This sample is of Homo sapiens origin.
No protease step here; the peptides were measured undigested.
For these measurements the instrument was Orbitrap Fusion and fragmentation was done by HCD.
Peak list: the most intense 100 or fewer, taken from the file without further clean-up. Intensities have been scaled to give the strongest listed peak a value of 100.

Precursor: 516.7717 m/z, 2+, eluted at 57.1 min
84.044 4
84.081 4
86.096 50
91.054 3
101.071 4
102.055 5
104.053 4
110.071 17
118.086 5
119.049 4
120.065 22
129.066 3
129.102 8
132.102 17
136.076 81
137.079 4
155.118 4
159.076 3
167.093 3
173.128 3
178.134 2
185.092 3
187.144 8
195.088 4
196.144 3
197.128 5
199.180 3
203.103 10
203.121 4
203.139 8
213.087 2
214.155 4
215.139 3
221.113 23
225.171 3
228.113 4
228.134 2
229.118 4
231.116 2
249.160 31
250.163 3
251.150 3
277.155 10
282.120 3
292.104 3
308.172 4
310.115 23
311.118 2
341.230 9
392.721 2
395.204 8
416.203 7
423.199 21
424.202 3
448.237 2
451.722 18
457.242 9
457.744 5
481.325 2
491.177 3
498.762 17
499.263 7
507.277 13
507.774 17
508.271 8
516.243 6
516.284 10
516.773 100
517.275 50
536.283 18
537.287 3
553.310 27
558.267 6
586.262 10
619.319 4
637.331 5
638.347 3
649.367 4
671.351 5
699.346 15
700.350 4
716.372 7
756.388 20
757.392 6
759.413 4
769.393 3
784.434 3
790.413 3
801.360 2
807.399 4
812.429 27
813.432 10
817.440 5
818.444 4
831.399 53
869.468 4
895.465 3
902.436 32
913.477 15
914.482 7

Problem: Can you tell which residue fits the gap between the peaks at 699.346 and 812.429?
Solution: For a gap of 113.083, the match is leucine or isoleucine (L/I), with residue mass 113.084.

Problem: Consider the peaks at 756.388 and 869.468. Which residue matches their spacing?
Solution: That is a gap of 113.080, so it matches leucine or isoleucine (L/I) (residue mass 113.084).

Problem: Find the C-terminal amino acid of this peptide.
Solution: T (threonine).

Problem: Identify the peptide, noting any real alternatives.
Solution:
1) YLDGHLITT	99%

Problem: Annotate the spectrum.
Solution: 86.10 is Imm-L/I, 102.06 is y1-H2O, 110.07 is Imm-H, 120.07 is y1, 136.08 is Imm-Y, 137.08 is Imm-Y isotope, 167.09 is int GH-CO, 187.14 is int IT-CO, 195.09 is int GH, 197.13 is int IT-H2O, 203.10 is y2-H2O, 215.14 is int IT, 221.11 is y2, 229.12 is int LD, 249.16 is a2, 250.16 is a2 isotope, 251.15 is int HL, 277.16 is b2, 308.17 is int GHL, 310.12 is int DGH, 311.12 is int DGH isotope, 423.20 is int LDGH, 424.20 is int LDGH isotope, 448.24 is b8-H2O++, 457.24 is b8++, 457.74 is b8++ isotope, 516.77 is precursor++, 517.28 is precursor++ isotope, 558.27 is a5, 586.26 is b5, 671.35 is a6, 699.35 is b6, 700.35 is b6 isotope, 756.39 is y7, 757.39 is y7 isotope, 784.43 is a7, 812.43 is b7, 813.43 is b7 isotope, 869.47 is y8, 895.47 is b8-H2O, 913.48 is b8, 914.48 is b8 isotope
Further peaks fit a co-eluting peptide: RLAPDYDAL [z=2] - 132.10 is y1, 203.14 is y2, 341.23 is b3, 553.31 is b5, 716.37 is b6, 831.40 is b7, 902.44 is b8